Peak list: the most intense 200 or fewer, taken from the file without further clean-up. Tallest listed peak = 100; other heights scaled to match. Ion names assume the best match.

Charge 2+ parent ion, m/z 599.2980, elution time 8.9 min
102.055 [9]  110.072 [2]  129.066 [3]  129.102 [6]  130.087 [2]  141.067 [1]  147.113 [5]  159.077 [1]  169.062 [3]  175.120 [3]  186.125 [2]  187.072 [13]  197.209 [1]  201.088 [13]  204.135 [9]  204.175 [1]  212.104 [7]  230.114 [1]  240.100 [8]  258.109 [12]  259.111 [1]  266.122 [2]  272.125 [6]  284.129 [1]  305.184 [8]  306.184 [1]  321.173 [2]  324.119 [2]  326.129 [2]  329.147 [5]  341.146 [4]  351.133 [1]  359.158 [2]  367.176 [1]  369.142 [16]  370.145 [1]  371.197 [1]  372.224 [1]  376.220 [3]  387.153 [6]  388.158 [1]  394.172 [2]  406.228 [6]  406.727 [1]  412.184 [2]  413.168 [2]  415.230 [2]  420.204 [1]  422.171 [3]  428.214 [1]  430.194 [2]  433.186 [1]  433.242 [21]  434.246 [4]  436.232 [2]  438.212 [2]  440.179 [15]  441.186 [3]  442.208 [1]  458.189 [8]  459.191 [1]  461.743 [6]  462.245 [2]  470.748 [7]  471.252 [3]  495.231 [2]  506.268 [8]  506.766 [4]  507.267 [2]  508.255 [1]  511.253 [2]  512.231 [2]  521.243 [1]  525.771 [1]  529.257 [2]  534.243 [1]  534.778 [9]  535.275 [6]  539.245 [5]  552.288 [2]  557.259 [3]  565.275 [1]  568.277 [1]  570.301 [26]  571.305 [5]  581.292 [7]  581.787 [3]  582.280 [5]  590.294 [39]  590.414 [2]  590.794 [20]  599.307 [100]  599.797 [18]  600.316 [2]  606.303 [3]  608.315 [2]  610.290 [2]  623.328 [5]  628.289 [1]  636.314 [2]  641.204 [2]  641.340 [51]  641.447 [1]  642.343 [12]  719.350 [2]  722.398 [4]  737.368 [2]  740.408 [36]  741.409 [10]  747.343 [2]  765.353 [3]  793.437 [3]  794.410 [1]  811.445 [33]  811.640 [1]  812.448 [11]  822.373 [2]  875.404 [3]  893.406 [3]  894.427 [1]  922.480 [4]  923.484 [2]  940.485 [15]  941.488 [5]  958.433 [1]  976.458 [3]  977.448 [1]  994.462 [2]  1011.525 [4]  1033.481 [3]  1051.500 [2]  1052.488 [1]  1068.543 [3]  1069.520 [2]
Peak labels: a1 at 102.055 | immonium H at 110.072 | int. GA at 129.066 | y1-H2O at 129.102 | y1-NH3 at 130.087 | y1 at 147.113 | a2 at 159.077 | b2-H2O at 169.062 | y2-H2O at 186.125 | b2 at 187.072 | int. AE at 201.088 | y2 at 204.135 | a3 at 230.114 | b3-H2O at 240.100 | b3 at 258.109 | b3 iso1 at 259.111 | int. AEA at 272.125 | y3 at 305.184 | y7++ at 321.173 | int. GAEA at 329.147 | a4 at 359.158 | int. HGAT at 367.176 | b4-H2O at 369.142 | b4-H2O iso1 at 370.145 | y4 at 376.220 | b4 at 387.153 | b4 iso1 at 388.158 | y9++ at 406.228 | y9++ iso1 at 406.727 | y5-H2O at 415.230 | a5 at 430.194 | y5 at 433.242 | y5 iso1 at 434.246 | b5-H2O at 440.179 | b5-H2O iso1 at 441.186 | b5 at 458.189 | b5 iso1 at 459.191 | y10-H2O++ at 461.743 | y10-H2O++ iso1 at 462.245 | y10++ at 470.748 | y10++ iso1 at 471.252 | y11++ at 506.268 | y11++ iso1 at 506.766 | y11++ iso2 at 507.267 | y12-H2O++ at 525.771 | y12++ at 534.778 | y12++ iso1 at 535.275 | b6-H2O at 539.245 | y6-H2O at 552.288 | b6 at 557.259 | y6 at 570.301 | y6 iso1 at 571.305 | prec-H2O++ at 590.294 | prec-H2O++ iso1 at 590.794 | b7-H2O at 610.290 | y7-H2O at 623.328 | y7 at 641.340 | y7 iso1 at 642.343 | y8-H2O at 722.398 | y8 at 740.408 | y8 iso1 at 741.409 | b8-H2O at 747.343 | b8 at 765.353 | y9-H2O at 793.437 | y9 at 811.445 | y9 iso1 at 812.448 | b9 at 822.373 | b10-H2O at 875.404 | b10 at 893.406 | y10-H2O at 922.480 | y10-H2O iso1 at 923.484 | y10 at 940.485 | y10 iso1 at 941.488 | b11-H2O at 976.458 | b11 at 994.462 | y11 at 1011.525 | b12-H2O at 1033.481 | y12 at 1068.543
Interpretation: EGAEAVAHGATGK (confident)
Calculated mass: 1196.5786 Da; Precursor mass error: +2.4 ppm; Bonds covered: 12 of 12; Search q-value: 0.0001

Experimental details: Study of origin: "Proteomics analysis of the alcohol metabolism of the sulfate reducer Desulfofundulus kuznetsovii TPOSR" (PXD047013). The sample comes from Desulfofundulus sp. TPOSR. The sample: strain: TPOSR (DSM 110707); genome: GCF_011393055.1; material: cells; treatment: lactate (20 mM) as electron donor; time: mid-exponential phase. enzyme=trypsin. Fragmentation was carried out by HCD, with Orbitrap Exploris 480 as the instrument.